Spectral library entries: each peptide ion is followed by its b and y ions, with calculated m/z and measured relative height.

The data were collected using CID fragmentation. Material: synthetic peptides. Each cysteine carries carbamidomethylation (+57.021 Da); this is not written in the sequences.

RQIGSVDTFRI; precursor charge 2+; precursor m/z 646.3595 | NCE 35
285.167=6.98%[b2]  504.280=2.33%[y9²⁺]  536.319=90.67%[y4]  542.305=2.33%[b5]
568.309=2.33%[y10²⁺]  580.812=41.87%[b10²⁺]  756.400=100.00%[b7]  857.448=6.98%[b8]
894.468=2.33%[y8]  1004.516=4.65%[b9]  1007.552=4.65%[y9]  1135.611=9.30%[y10]

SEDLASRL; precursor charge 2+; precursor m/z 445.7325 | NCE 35
132.102=3.00%[y1]  217.082=42.99%[b2]  288.203=11.00%[y2]  332.109=54.98%[b3]
337.695=2.00%[y6²⁺]  375.235=46.00%[y3]  380.185=26.00%[b7²⁺]  402.217=3.00%[y7²⁺]
516.230=20.00%[b5]  559.356=26.00%[y5]  603.262=5.00%[b6]  674.383=100.00%[y6]
759.363=20.00%[b7]

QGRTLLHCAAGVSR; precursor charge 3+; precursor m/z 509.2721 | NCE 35
175.119=3.28%[y1]  245.143=3.28%[y5²⁺]  262.151=4.92%[y2]  335.206=1.64%[b6²⁺]
361.219=16.39%[y3]  403.735=67.24%[b7²⁺]  418.241=40.99%[y4]  429.206=62.30%[y8²⁺]
443.236=8.20%[b4]  483.751=67.24%[b8²⁺]  485.748=11.47%[y9²⁺]  489.278=70.51%[y5]
519.269=16.39%[b9²⁺]  542.290=3.28%[y10²⁺]  554.788=16.39%[b10²⁺]  556.320=6.56%[b5]
560.315=85.25%[y6]  583.298=8.20%[b11²⁺]  592.814=3.28%[y11²⁺]  632.833=8.20%[b12²⁺]
669.404=55.76%[b6]  670.864=18.03%[y12²⁺]  676.349=6.56%[b13²⁺]  699.375=6.56%[y13²⁺]
720.346=100.00%[y7]  806.463=19.68%[b7]  857.405=6.56%[y8]

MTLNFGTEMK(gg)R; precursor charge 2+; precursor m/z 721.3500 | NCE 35
233.095=4.00%[b2]  346.180=2.00%[b3]  389.697=3.00%[y5²⁺]  417.257=12.00%[y2]
418.208=2.00%[y6²⁺]  460.222=10.00%[b4]  491.742=4.00%[y7²⁺]  548.297=32.01%[y3]
605.306=45.00%[y9²⁺]  607.291=18.99%[b5]  634.294=2.00%[b10²⁺]  655.830=18.99%[y10²⁺]
664.312=27.00%[b6]  677.340=25.00%[y4]  765.360=3.00%[b7]  778.388=23.00%[y5]
835.409=100.00%[y6]  894.403=3.00%[b8]  982.477=43.99%[y7]  1025.443=2.00%[b9]
1096.520=27.00%[y8]  1209.604=7.00%[y9]  1267.581=9.00%[b10]  1310.652=1.00%[y10]

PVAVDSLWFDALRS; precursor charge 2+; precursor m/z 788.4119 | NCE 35
262.151=6.00%[y2]  268.166=9.00%[b3]  367.234=9.00%[b4]  375.235=5.00%[y3]
446.272=13.00%[y4]  482.261=14.00%[b5]  561.299=18.01%[y5]  569.293=4.00%[b6]
605.299=1.00%[y10²⁺]  654.833=6.00%[y11²⁺]  682.377=13.00%[b7]  690.351=2.00%[y12²⁺]
708.367=35.01%[y6]  735.891=100.00%[b13²⁺]  739.886=5.00%[y13²⁺]  868.456=8.00%[b8]
894.447=49.00%[y7]  1007.531=11.00%[y8]  1015.525=6.00%[b9]  1094.563=28.00%[y9]
1130.552=10.00%[b10]  1201.589=3.00%[b11]  1209.590=31.01%[y10]  1308.658=10.00%[y11]
1314.673=8.00%[b12]  1379.695=24.00%[y12]  1478.764=1.00%[y13]

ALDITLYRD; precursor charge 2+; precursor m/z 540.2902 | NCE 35
185.128=7.00%[b2]  283.650=2.00%[y4²⁺]  290.146=11.00%[y2]  300.155=18.01%[b3]
334.174=1.00%[y5²⁺]  413.239=20.00%[b4]  448.230=6.00%[y7²⁺]  453.209=45.00%[y3]
473.771=100.00%[b8²⁺]  504.772=15.00%[y8²⁺]  514.287=43.99%[b5]  566.293=31.01%[y4]
627.371=27.00%[b6]  667.341=58.98%[y5]  780.425=13.00%[y6]  790.435=9.00%[b7]
895.452=29.00%[y7]  946.536=8.00%[b8]

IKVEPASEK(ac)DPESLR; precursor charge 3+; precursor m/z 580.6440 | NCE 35
175.119=2.00%[y1]  242.186=3.00%[b2]  288.203=3.00%[y2]  301.169=47.00%[y5²⁺]
341.255=3.00%[b3]  358.682=9.00%[y6²⁺]  363.213=1.00%[b7²⁺]  375.235=11.00%[y3]
427.735=3.00%[b8²⁺]  443.735=17.00%[y7²⁺]  470.297=34.01%[b4]  504.278=22.00%[y4]
508.256=28.00%[y8²⁺]  512.787=40.99%[b9²⁺]  551.772=17.00%[y9²⁺]  567.350=1.00%[b5]
570.301=100.00%[b10²⁺]  601.330=85.99%[y5]  618.827=1.00%[b11²⁺]  635.817=54.98%[y11²⁺]
638.387=12.00%[b6]  683.348=5.00%[b12²⁺]  700.339=3.00%[y12²⁺]  716.357=46.00%[y6]
725.419=8.00%[b7]  726.864=4.00%[b13²⁺]  749.873=9.00%[y13²⁺]  783.406=4.00%[b14²⁺]
854.462=9.00%[b8]  886.463=12.00%[y7]  1015.505=1.00%[y8]  1024.567=6.00%[b9]
1139.594=21.00%[b10]

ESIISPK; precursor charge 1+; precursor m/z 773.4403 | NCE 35
217.082=1.00%[b2]  244.166=52.98%[y2]  330.166=15.00%[b3]  331.198=100.00%[y3]
443.250=12.00%[b4]  444.282=37.01%[y4]  530.282=18.99%[b5]  557.366=15.00%[y5]
627.335=14.00%[b6]  644.398=48.00%[y6]

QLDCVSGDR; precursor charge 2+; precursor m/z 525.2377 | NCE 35
242.150=4.00%[b2]  347.167=36.01%[y3]  357.177=8.00%[b3]  404.666=12.00%[y7²⁺]
434.199=100.00%[y4]  533.268=24.00%[y5]  693.298=12.00%[y6]  808.325=24.00%[y7]

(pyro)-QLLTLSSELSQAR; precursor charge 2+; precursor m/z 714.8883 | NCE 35
246.156=23.00%[y2]  338.207=4.00%[b3]  374.215=26.00%[y3]  439.255=29.00%[b4]
461.247=74.02%[y4]  495.764=4.00%[y9²⁺]  546.288=17.00%[y10²⁺]  552.339=30.00%[b5]
574.331=35.01%[y5]  602.830=11.00%[y11²⁺]  639.371=48.00%[b6]  659.372=2.00%[y12²⁺]
703.373=17.00%[y6]  726.403=2.00%[b7]  790.405=46.00%[y7]  855.446=15.00%[b8]
877.437=100.00%[y8]  968.530=56.98%[b9]  990.521=27.00%[y9]  1055.562=29.00%[b10]
1091.569=3.00%[y10]  1183.620=16.00%[b11]  1254.658=20.00%[b12]

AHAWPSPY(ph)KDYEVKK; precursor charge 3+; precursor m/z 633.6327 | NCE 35
209.103=14.00%[b2]  275.208=2.00%[y2]  280.140=11.00%[b3]  374.276=6.00%[y3]
391.208=5.00%[y6²⁺]  466.220=14.00%[b4]  503.319=3.00%[y4]  559.745=2.00%[b9²⁺]
563.273=2.00%[b5]  576.770=2.00%[y8²⁺]  617.258=22.00%[b10²⁺]  625.297=27.00%[y9²⁺]
650.305=4.00%[b6]  666.382=11.00%[y5]  668.813=4.00%[y10²⁺]  698.790=3.00%[b11²⁺]
717.339=34.01%[y11²⁺]  747.357=2.00%[b7]  763.311=7.00%[b12²⁺]  781.409=6.00%[y6]
810.379=34.01%[y12²⁺]  812.845=11.00%[b13²⁺]  845.897=100.00%[y13²⁺]  876.893=9.00%[b14²⁺]
909.504=1.00%[y7]  990.387=2.00%[b8]  1249.586=1.00%[y9]

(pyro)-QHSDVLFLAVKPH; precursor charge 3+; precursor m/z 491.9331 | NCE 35
156.077=4.00%[y1]  226.082=2.00%[b4²⁺]  240.650=4.00%[y4²⁺]  253.130=21.00%[y2]
276.169=23.00%[y5²⁺]  332.158=3.00%[b6²⁺]  332.711=37.99%[y6²⁺]  381.224=18.99%[y3]
406.245=17.00%[y7²⁺]  462.787=18.01%[y8²⁺]  480.293=58.01%[y4]  497.753=2.00%[b9²⁺]
512.321=2.00%[y9²⁺]  550.226=10.00%[b5]  551.330=100.00%[y5]  659.861=8.00%[b12²⁺]
663.310=47.00%[b6]  664.414=49.00%[y6]  681.880=2.00%[y12²⁺]  810.378=89.01%[b7]
811.482=34.01%[y7]  923.462=18.01%[b8]  924.567=11.00%[y8]  994.499=8.00%[b9]
1093.568=2.00%[b10]

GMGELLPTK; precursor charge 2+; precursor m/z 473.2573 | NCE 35
147.113=2.00%[y1]  189.069=20.00%[b2]  229.652=2.00%[y4²⁺]  246.091=5.00%[b3]
248.160=2.00%[y2]  345.213=66.02%[y3]  350.716=1.00%[y6²⁺]  375.133=16.00%[b4]
379.226=4.00%[y7²⁺]  444.747=14.00%[y8²⁺]  458.297=56.98%[y4]  488.217=21.00%[b5]
571.381=41.99%[y5]  601.301=47.00%[b6]  698.354=2.00%[b7]  700.424=8.00%[y6]
757.445=100.00%[y7]  799.402=4.00%[b8]

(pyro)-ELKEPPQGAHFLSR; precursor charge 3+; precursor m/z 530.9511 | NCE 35
175.119=3.00%[y1]  225.123=2.00%[b2]  262.151=2.00%[y2]  330.185=8.00%[y5²⁺]
338.687=1.00%[b6²⁺]  353.218=6.00%[b3]  365.703=1.00%[y6²⁺]  375.235=5.00%[y3]
394.214=4.00%[y7²⁺]  402.716=2.00%[b7²⁺]  431.227=5.00%[b8²⁺]  458.243=2.00%[y8²⁺]
466.745=2.00%[b9²⁺]  482.261=33.01%[b4]  506.770=17.00%[y9²⁺]  522.303=21.00%[y4]
535.275=2.00%[b10²⁺]  555.296=100.00%[y10²⁺]  579.314=4.00%[b5]  608.809=3.00%[b11²⁺]
619.817=4.00%[y11²⁺]  659.362=10.00%[y5]  665.351=1.00%[b12²⁺]  676.366=2.00%[b6]
683.865=2.00%[y12²⁺]  708.867=1.00%[b13²⁺]  730.399=2.00%[y6]  787.421=9.00%[y7]
804.425=2.00%[b7]  861.446=2.00%[b8]  915.480=2.00%[y8]  932.484=4.00%[b9]
1012.532=2.00%[y9]